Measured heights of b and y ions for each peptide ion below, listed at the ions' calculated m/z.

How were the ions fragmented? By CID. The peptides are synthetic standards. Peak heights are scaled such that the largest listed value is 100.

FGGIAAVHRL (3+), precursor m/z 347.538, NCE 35
132.102 (2) y1+ / 205.097 (13) b2+ / 213.135 (4) y3++ / 262.119 (5) b3+ / 262.669 (1) y4++ /
288.203 (3) y2+ / 298.187 (3) y5++ / 333.706 (14) y6++ / 390.248 (5) y7++ / 418.759 (56) y8++ /
425.262 (11) y3+ / 446.240 (2) b5+ / 447.269 (100) y9++ / 517.277 (4) b6+ / 524.330 (5) y4+ /
595.367 (3) y5+ / 666.405 (2) y6+

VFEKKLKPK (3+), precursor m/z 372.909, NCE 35
244.166 (8) y2+ / 247.144 (31) b2+ / 435.792 (31) y7++ / 437.281 (15) b7++ / 485.345 (31) y4+ /
509.326 (100) y8++

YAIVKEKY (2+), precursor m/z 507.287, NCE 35
182.081 (22) y1+ / 235.108 (70) b2+ / 284.160 (3) y4++ / 310.176 (10) y2+ / 333.695 (1) y5++ /
348.192 (31) b3+ / 390.237 (82) y6++ / 416.750 (24) b7++ / 425.755 (59) y7++ / 439.219 (11) y3+ /
447.260 (10) b4+ / 567.314 (51) y4+ / 575.355 (3) b5+ / 666.382 (100) y5+ / 704.398 (15) b6+ /
779.466 (94) y6+ / 832.493 (24) b7+ / 850.503 (26) y7+

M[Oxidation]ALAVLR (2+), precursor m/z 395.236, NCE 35
175.119 (6) y1+ / 219.080 (42) b2+ / 286.200 (2) y5++ / 288.203 (23) y2+ / 321.719 (2) y6++ /
332.164 (52) b3+ / 387.271 (66) y3+ / 403.201 (6) b4+ / 458.309 (100) y4+ / 502.269 (10) b5+ /
571.393 (68) y5+ / 615.353 (5) b6+ / 642.430 (8) y6+

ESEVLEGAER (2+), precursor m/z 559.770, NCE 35
175.119 (5) y1+ / 217.082 (2) b2+ / 304.162 (13) y2+ / 346.124 (6) b3+ / 375.199 (8) y3+ /
387.211 (3) y7++ / 432.220 (100) y4+ / 445.193 (11) b4+ / 451.733 (4) y8++ / 495.249 (2) y9++ /
674.347 (82) y6+ / 687.320 (11) b6+ / 744.341 (1) b7+ / 773.415 (16) y7+ / 815.378 (3) b8+ /
902.458 (6) y8+ / 944.421 (3) b9+